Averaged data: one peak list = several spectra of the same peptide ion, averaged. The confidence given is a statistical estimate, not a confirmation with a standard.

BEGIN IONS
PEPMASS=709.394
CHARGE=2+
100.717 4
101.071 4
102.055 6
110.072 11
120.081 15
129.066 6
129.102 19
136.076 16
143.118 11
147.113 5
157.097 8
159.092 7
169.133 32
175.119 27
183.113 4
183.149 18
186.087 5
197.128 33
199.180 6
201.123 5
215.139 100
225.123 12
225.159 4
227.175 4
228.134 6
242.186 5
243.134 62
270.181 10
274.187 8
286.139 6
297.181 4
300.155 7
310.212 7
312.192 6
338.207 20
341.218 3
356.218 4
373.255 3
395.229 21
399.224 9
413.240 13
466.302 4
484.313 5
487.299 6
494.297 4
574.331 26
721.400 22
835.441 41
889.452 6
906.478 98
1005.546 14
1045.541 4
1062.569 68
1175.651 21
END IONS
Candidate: EIIGVANFSNVVR (confident)
Mods: none; Molecular formula: C63H104N18O19; Backbone bonds with an ion: 11 of 12; Protein match: [Ribosomal protein uS5]-alanine N-acetyltransferase (rimJ, P0A948); Residues: 87-99
Identified fragments:
175.119  y(1)
274.187  y(2)
373.255  y(3)
487.299  y(4)
574.331  y(5)
721.400  y(6)
835.441  y(7)
906.478  y(8)
1005.546  y(9)
1062.569  y(10)
1175.651  y(11)
243.134  b(2)
356.218  b(3)
413.240  b(4)
889.452  y(8)-17
225.123  b(2)-18
338.207  b(3)-18
395.229  b(4)-18
494.297  b(5)-18
102.055  a(1)
215.139  a(2)
129.102  int. GV-28
157.097  int. GV
186.087  int. AN
199.180  int. II-28
227.175  int. II
228.134  int. GVA
270.181  int. IGV
341.218  int. IGVA
120.081  immonium F

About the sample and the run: Taxonomy: Escherichia coli. MS2 fragmentation method: HCD.